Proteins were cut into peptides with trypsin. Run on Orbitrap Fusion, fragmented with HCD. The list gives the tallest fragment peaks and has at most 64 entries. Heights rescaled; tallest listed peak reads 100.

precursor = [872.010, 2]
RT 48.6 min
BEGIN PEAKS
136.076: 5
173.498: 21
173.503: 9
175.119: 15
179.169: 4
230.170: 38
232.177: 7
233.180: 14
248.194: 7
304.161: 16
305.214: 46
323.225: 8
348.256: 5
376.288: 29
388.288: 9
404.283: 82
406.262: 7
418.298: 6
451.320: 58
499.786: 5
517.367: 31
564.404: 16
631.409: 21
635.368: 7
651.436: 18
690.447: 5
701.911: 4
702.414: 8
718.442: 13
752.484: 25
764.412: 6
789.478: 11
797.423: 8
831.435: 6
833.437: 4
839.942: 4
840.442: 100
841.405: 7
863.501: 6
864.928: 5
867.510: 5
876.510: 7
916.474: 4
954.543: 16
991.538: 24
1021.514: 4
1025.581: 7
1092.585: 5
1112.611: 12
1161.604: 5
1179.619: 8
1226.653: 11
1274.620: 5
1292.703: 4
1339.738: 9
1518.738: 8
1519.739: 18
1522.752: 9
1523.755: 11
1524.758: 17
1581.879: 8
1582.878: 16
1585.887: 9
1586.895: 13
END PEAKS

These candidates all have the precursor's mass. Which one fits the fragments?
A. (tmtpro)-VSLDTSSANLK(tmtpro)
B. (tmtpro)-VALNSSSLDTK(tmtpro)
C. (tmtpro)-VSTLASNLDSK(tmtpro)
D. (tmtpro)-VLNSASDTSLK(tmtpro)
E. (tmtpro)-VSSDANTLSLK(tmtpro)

D - (tmtpro)-VLNSASDTSLK(tmtpro).

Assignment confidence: confident
Fragment annotation:
305.214	cleaved tag
376.288	a1
404.283	b1
451.320	y1
517.367	b2
564.404	y2
631.409	b3
651.436	y3
690.447	a4
718.442	b4
752.484	y4
789.478	b5
863.501	prec-NH3(2+)
867.510	y5
876.510	b6
954.543	y6
991.538	b7
1025.581	y7
1092.585	b8
1112.611	y8
1161.604	b9-H2O
1179.619	b9
1226.653	y9
1292.703	b10
1339.738	y10